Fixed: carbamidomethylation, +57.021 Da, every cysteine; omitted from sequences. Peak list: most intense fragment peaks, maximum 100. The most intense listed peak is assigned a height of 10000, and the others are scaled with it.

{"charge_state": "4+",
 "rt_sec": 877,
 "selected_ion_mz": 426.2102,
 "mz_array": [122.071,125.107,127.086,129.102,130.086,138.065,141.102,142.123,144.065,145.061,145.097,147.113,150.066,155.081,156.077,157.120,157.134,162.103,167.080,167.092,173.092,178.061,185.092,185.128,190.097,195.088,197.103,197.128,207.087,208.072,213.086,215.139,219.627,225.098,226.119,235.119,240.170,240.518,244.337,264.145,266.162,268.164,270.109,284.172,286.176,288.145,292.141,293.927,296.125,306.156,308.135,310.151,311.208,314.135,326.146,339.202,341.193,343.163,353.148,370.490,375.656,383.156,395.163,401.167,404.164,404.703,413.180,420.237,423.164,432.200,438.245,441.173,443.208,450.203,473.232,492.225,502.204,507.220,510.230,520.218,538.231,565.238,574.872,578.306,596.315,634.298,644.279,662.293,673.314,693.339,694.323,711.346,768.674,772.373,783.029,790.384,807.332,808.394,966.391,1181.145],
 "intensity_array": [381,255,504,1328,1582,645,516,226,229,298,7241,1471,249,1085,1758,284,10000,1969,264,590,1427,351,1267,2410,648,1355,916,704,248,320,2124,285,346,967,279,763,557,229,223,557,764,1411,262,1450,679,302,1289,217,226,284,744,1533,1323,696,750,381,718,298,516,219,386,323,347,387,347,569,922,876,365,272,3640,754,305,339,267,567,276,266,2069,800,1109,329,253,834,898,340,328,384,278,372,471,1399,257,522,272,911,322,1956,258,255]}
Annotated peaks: 129.102 y1-H2O; 130.086 y1-NH3; 147.113 y1; 157.134 a2; 185.128 b2; 219.627 y4^2+; 266.162 y2-H2O; 268.164 b3-H2O; 270.109 int(PN[Deamidated]G); 284.172 y2; 286.176 b3; 292.141 int(PGH); 296.125 int(PDT-H2O); 308.135 int(TSH-H2O); 314.135 int(PDT); 326.146 int(TSH); 339.202 b4-H2O; 341.193 y3; 401.167 int(PDTS); 404.703 y8^2+; 420.237 y4-H2O; 438.245 y4; 441.173 int(DTSH); 473.232 y9^2+; 578.306 y6-H2O; 596.315 y6; 673.314 y13^2+; 693.339 y7-H2O; 694.323 y7-NH3; 711.346 y7; 790.384 y8-H2O; 808.394 y8
Suggested sequence: ALTAPDTSHPN[Deamidated]GTPGHK
Est. probability: 99%
Not ruled out: nothing close
Modifications: deamidation on N11 | Molecular formula: C72H112N22O26 | Calculated mass: 1700.8118 Da | Explained intensity: 46% | Bonds covered: 11 of 16 | Precursor neutral mass: 1700.812 Da

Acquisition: Digestion of the proteins employed trypsin. Fragmented using HCD.